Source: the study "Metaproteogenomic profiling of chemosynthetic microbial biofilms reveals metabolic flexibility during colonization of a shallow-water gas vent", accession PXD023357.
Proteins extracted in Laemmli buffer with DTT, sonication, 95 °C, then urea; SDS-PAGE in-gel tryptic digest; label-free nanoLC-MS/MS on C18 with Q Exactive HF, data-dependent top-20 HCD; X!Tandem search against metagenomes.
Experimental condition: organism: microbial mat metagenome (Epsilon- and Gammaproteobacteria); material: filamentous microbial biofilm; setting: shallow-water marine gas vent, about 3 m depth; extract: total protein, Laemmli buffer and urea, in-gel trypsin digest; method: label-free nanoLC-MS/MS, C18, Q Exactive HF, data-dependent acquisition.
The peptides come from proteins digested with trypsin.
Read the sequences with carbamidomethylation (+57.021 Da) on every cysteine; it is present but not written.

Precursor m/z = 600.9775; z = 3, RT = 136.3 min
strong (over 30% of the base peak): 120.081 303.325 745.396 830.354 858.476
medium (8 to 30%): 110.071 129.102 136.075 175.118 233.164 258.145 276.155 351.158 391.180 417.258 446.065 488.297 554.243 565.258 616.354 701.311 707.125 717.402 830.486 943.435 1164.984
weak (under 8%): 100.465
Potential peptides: {"RFIAQELIEFYDEK": 0.99}
Formula: C84H125N19O25 | Precursor error: +0.7 ppm | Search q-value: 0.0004 | Precursor neutral mass: 1799.911 Da
What each peak is: 276.155 [y2], 391.180 [y3], 554.243 [y4], 701.311 [y5], 351.158 [y5++], 830.354 [y6], 943.435 [y7], 417.258 [b3], 488.297 [b4], 616.354 [b5], 745.396 [b6], 858.476 [b7], 129.102 [y1-H2O], 258.145 [y2-H2O], 717.402 [a6], 830.486 [a7], 120.081 [immonium F], 136.075 [immonium Y]